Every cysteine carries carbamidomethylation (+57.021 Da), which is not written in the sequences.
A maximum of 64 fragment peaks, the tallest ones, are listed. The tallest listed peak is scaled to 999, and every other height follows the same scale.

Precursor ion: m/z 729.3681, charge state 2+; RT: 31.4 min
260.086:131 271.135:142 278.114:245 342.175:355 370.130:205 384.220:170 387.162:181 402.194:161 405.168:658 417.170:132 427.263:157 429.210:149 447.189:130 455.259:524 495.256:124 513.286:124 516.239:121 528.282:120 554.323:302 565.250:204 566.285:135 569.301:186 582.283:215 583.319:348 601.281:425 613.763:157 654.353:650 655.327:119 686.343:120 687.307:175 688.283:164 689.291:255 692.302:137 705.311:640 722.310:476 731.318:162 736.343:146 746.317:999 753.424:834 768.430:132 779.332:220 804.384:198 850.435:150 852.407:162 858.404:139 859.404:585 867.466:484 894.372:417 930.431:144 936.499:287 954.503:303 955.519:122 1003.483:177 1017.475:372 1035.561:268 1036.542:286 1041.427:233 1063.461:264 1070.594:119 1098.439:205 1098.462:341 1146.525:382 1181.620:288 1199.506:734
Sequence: AQAALQAVNSVQSGN
Confidence: high
Alternatives: none
Molecular formula: C59H100N20O23 | Share of listed intensity explained: 46% | Species: Homo sapiens | Specificity: one end was not made by the enzyme
Fragment matches: y3-NH3 at 260.086, b3 at 271.135, b4 at 342.175, internal-QAAL at 384.220, y4-H2O at 387.162, internal-SVQS at 402.194, y4 at 405.168, a5 at 427.263, internal-NSVQ at 429.210, b5 at 455.259, b6-NH3 at 566.285, b6 at 583.319, b7 at 654.353, y7-H2O at 687.307, y7-NH3 at 688.283, y7 at 705.311, b8 at 753.424, y8 at 804.384, b9-NH3 at 850.435, y9-NH3 at 858.404, b9 at 867.466, b10-H2O at 936.499, b10 at 954.503, y10 at 1003.483, b11-H2O at 1035.561, b11-NH3 at 1036.542, b12 at 1181.620

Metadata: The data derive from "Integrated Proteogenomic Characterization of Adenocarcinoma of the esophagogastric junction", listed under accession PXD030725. The biological material was derived from Homo sapiens. The sample: material: esophagogastric junction tissue. Proteins were subjected to digestion with trypsin. Source instrument: autoflex.